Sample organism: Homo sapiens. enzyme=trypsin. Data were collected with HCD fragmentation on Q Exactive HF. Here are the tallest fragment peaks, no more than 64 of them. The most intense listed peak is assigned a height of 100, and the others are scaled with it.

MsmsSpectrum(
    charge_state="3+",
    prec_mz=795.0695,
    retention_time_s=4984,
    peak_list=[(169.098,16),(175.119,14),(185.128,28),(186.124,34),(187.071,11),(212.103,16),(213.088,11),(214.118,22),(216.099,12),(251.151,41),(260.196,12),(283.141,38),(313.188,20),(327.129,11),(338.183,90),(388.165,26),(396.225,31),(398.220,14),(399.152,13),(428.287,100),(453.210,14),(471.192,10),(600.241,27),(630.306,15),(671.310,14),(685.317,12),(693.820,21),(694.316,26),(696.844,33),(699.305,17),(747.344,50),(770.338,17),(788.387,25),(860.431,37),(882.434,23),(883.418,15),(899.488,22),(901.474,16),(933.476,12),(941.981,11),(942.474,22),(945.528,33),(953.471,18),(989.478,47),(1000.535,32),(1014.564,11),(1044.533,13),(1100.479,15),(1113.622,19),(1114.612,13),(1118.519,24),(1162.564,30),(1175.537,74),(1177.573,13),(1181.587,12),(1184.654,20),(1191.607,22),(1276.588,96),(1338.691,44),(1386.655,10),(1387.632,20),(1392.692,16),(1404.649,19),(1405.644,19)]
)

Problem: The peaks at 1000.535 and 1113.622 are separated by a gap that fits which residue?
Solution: Observed difference: 113.087. Matching residue: leucine or isoleucine (L/I). Residue mass: 113.084.

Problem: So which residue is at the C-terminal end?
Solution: That is lysine (K).

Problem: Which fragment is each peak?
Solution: 260.196 (y2 +LK); 428.287 (y4 +PA); 899.488 (y8); 1000.535 (y9 +T); 1113.622 (y10 +L); 1184.654 (y11 +A); 941.981 (y17(2+)); 214.118 (b2 +NV); 388.165 (b3 +C[Propionamide]); 1100.479 (b9); 933.476 (y17-17(2+)); 186.124 (a2); 396.225 (internal QVPA); 471.192 (internal PPEM[Oxidation]); 699.305 (internal PPEM[Oxidation]EV)

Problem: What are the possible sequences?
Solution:
#1 NVC[Propionamide]LPPEM[Oxidation]EVALTEDQVPALK (confidence 85%)

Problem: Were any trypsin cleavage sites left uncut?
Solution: The peptide contains none.

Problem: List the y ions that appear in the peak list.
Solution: y2, y4, y8, y9, y10, y11 and y17.

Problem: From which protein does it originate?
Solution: Microtubule-associated protein 4 (MAP4, P27816), residues 533 to 553.